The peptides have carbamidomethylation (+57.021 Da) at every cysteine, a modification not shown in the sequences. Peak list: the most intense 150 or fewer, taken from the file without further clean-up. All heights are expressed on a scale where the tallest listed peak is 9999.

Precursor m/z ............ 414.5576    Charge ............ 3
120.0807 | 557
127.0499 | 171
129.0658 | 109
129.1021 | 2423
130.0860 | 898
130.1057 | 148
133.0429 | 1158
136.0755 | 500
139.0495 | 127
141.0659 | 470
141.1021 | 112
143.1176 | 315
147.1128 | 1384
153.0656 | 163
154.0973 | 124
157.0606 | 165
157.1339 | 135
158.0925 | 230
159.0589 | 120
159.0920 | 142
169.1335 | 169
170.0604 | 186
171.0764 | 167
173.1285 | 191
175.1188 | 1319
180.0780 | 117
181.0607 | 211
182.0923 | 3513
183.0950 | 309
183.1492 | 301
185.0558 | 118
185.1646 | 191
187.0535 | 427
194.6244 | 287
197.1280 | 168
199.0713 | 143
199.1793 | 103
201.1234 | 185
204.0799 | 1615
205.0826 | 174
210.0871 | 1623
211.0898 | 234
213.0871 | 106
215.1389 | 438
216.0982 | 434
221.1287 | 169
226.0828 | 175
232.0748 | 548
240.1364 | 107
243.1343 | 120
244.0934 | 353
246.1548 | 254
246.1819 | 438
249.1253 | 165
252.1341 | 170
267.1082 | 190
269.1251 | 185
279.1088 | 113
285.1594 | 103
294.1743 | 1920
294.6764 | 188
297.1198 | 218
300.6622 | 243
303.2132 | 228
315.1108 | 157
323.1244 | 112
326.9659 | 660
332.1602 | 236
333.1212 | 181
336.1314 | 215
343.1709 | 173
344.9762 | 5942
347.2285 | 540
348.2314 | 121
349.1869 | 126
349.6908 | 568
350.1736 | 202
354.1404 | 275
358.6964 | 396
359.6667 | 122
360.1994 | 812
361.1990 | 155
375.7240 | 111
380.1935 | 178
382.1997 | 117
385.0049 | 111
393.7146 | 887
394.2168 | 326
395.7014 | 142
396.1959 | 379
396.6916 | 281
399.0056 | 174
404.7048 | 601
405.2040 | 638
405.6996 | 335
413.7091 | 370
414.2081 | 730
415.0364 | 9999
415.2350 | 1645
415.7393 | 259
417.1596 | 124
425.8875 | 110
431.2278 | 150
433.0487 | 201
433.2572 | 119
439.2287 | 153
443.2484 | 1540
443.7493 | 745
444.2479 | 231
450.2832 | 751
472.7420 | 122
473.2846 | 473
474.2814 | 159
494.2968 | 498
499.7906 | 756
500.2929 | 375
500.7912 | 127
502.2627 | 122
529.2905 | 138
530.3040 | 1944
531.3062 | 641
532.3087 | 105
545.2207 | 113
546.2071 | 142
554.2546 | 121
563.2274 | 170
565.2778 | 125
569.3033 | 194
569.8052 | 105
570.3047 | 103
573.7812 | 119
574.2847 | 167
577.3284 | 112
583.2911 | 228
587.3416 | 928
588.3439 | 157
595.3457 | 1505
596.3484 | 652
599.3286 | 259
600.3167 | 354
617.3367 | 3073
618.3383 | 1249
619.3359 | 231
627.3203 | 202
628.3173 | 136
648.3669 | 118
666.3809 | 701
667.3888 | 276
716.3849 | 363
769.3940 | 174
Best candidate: NEIVSVPDRGR, 90%
Modifications: none
Elemental formula: C51H88N18O18
Calculated mass: 1240.6524 Da
Mass error: -1.1 ppm
Intensity explained: 11%
Bond coverage: 6 of 10
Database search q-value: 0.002
Precursor neutral mass: 1240.651 Da
Termini: one end was not made by the enzyme
Ions assigned:
- y1-NH3, 158.0925
- y1, 175.1188
- y3++, 194.6244
- a2, 216.0982
- b2-H2O, 226.0828
- y4-H2O++, 243.1343
- b2, 244.0934
- y5++, 300.6622
- y7++, 393.7146
- y7++ M+1, 394.2168
- y8++, 443.2484
- y8++ M+1, 443.7493
- y8++ M+2, 444.2479
- y9++, 499.7906
- y9++ M+1, 500.2929
- y9++ M+2, 500.7912
- y5-NH3, 583.2911
- y5, 600.3167
- y7-NH3, 769.3940

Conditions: Sampled organism(s): Dicentrarchus labrax. Sample conditions: material: blood serum. The digestion used trypsin. Note that the instrument was Orbitrap Exploris 480.